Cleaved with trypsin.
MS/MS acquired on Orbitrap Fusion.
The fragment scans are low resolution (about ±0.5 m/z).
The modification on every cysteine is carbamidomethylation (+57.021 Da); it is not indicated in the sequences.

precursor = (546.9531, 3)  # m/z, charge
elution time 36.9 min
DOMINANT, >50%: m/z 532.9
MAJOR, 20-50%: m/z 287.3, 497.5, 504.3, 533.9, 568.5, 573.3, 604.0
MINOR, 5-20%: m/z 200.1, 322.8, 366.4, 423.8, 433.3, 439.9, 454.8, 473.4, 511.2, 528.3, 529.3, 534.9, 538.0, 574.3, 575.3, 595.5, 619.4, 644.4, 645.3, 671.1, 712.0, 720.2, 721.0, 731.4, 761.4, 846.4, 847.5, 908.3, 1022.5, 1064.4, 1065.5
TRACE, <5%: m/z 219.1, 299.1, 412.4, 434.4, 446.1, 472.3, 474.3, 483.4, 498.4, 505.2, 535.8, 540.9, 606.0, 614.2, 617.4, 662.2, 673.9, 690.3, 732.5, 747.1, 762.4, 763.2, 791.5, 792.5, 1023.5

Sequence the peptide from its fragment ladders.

From precursor m/z 546.9531 and charge 3+, the neutral mass comes to 1637.837 Da.

The y ions, taken from the C-terminus, build up from water plus a proton (19.018):
y(n) 433.3: +414.3 = a gap of unknown composition
y(n) 504.3: +71.0 = A
y(n) 617.4: +113.1 = L/I
y(n) 731.4: +114.0 = N
y(n) 1064.4: +333.0 = a gap that could be F + W, or M(+15.99) + W
From the last y ion to the intact peptide (MH+): 574.4 = a gap of unknown composition

b ions: N-terminus first, starting mass one proton (1.007):
b2 200.1: +199.1 = a gap that could be A + K/Q
b3 299.1: +99.0 = V
b4 412.4: +113.3 = L/I
b6 690.3: +277.9 = a gap that could be D + Y, or F + M, or M + M(+15.99)
b7 761.4: +71.1 = A
b8 908.3: +146.9 = F
b9 1022.5: +114.2 = N

Between the cleavages of b 412.4 and y 1064.4, by the precursor mass: 163.1 = Y
Between the cleavages of b 690.3 and y 1064.4, by the precursor mass: 114.8 = D

These singly charged ions give only part of the sequence: (199.1 Da)VLYDAFNLA(414.3 Da). Leu and Ile weigh the same, so both are written L.

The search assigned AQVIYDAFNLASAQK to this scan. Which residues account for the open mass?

199.1 Da is AQ, whose residues add up to 199.096.
414.3 Da is SAQK, whose residues add up to 414.223.
Peptide mass: 1637.841 Da (calculated).

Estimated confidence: 99%
Annotation:
200.1 → b2
299.1 → b3
366.4 → y7(2+)
412.4 → b4
433.3 → y4
434.4 → y4 13C
439.9 → y8(2+)
454.8 → b8(2+)
504.3 → y5
505.2 → y5 13C
532.9 → y10(2+)
568.5 → b10(2+)
604.0 → b11(2+)
617.4 → y6
671.1 → y12(2+)
690.3 → b6
720.2 → y13(2+)
731.4 → y7
732.5 → y7 13C
747.1 → b14(2+)
761.4 → b7
762.4 → b7 13C
908.3 → b8
1022.5 → b9
1023.5 → b9 13C
1064.4 → y10